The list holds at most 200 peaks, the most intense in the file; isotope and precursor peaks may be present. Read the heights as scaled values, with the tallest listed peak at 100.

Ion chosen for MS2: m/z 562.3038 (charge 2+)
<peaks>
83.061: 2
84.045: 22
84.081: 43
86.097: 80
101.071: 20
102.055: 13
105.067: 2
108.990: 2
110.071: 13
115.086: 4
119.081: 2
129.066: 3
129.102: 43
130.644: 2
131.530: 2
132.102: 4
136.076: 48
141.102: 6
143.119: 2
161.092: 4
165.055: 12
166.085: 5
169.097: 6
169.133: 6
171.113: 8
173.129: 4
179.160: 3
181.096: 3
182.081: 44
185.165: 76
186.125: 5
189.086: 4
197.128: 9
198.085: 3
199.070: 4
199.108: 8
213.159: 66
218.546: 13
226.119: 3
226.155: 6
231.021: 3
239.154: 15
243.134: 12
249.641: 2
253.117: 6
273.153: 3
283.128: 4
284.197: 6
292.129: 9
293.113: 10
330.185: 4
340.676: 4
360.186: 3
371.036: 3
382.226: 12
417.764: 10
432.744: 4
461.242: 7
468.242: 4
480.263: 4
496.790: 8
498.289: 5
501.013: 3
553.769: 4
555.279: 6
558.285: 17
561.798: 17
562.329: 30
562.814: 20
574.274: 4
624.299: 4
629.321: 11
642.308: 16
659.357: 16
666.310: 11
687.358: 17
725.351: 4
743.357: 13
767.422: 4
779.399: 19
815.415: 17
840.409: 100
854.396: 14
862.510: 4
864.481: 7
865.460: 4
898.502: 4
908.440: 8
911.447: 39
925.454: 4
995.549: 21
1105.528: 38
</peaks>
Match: IVAPTSSGKTY (very high)
Calculated mass: 1122.5921 Da; Intensity explained: 51%; Backbone bonds with an ion: 8 of 10; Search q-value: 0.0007
Ions assigned:
ion	m/z
immonium K-NH3	84.081
immonium L/I	86.097
immonium Y	136.076
int(AP-CO)	141.102
int(VA-CO)	143.119
int(TS-CO)	161.092
int(AP)	169.097
int(VA)	171.113
int(PT-H2O)	181.096
y1+	182.081
a2+	185.165
int(GK)	186.125
int(TS)	189.086
int(PT)	199.108
b2+	213.159
int(SGK)	273.153
y2+	283.128
b3+	284.197
int(SSGK)	360.186
y4+	468.242
y5+	555.279
int(PTSSGK)	558.285
y6-H2O+	624.299
y6+	642.308
y7-H2O+	725.351
y7+	743.357
y8+	840.409
y9+	911.447

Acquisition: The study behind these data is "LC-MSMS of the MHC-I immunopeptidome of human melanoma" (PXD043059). The biological source of the sample is Homo sapiens. Experimental condition: extract: MHC class I immunoprecipitated peptides. Was there a digestion step? No, the peptides were measured without protease treatment. Mass spectrometer used: orbitrap.